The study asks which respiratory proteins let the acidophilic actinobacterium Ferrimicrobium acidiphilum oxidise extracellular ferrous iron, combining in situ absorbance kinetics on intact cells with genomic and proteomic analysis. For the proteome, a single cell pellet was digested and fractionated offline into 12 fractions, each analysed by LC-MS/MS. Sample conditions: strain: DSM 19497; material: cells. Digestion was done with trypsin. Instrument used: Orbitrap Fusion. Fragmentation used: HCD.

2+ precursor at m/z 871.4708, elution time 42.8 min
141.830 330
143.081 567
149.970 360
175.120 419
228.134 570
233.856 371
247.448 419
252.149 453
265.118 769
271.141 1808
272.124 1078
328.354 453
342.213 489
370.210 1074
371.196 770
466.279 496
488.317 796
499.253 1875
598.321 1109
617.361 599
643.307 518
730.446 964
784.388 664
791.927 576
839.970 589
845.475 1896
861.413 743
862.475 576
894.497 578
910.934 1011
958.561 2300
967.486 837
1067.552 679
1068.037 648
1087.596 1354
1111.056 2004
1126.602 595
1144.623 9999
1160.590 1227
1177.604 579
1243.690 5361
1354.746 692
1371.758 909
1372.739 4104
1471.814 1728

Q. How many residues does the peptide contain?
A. Its length is 16 residues.

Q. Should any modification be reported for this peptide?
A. Yes, list deamidation on Q5.

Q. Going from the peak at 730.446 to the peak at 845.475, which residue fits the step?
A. A residue mass of 115.027, that of aspartate (D), matches the observed gap of 115.029.

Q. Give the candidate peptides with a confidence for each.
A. AAQVQ(+0.98)VGELDIESLLR
Confidence: 98%
Runners-up: n/a

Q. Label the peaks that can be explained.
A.
175.120 → y(1)
488.317 → y(4)
617.361 → y(5)
730.446 → y(6)
845.475 → y(7)
958.561 → y(8)
1087.596 → y(9)
1144.623 → y(10)
1243.690 → y(11)
1372.739 → y(12)
1471.814 → y(13)
143.081 → b(2)
271.141 → b(3)
370.210 → b(4)
499.253 → b(5)
598.321 → b(6)
784.388 → b(8)
1126.602 → y(10)-H2O
791.927 → y(14)-NH3 2+
342.213 → a(4)
862.475 → parent-H2O 2+
228.134 → QV internal

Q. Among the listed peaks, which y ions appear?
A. y1, y4, y5, y6, y7, y8, y9, y10, y11, y12 and y13.